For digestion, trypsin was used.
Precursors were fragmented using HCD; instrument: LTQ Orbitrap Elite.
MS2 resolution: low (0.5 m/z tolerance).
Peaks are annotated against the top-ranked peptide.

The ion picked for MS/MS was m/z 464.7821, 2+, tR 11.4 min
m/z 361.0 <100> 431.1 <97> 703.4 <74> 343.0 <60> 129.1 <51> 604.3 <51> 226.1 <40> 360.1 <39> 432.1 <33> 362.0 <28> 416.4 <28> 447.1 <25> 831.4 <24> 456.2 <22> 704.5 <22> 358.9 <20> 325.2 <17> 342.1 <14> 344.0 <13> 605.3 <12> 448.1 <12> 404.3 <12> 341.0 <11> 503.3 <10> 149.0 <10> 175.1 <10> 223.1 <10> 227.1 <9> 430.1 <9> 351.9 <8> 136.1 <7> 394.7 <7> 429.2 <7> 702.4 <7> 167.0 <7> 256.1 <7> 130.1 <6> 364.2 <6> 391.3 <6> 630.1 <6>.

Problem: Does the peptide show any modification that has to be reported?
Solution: No modification to report.

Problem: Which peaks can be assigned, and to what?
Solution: y1 = 175.1, b2 = 226.1, b3 = 325.2, y4 = 404.3, y8(2+) = 416.4, y5 = 503.3, y6 = 604.3, y6 M+1 = 605.3, y7 = 703.4, y7 M+1 = 704.5, y8 = 831.4

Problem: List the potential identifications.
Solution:
- PKVTVASAR, 99%

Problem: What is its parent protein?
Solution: SLH domain-containing protein (Ccel_3398, B8I1Q1, Ruminiclostridium cellulolyticum), residues 649 to 657.

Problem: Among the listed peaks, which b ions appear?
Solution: b2 and b3.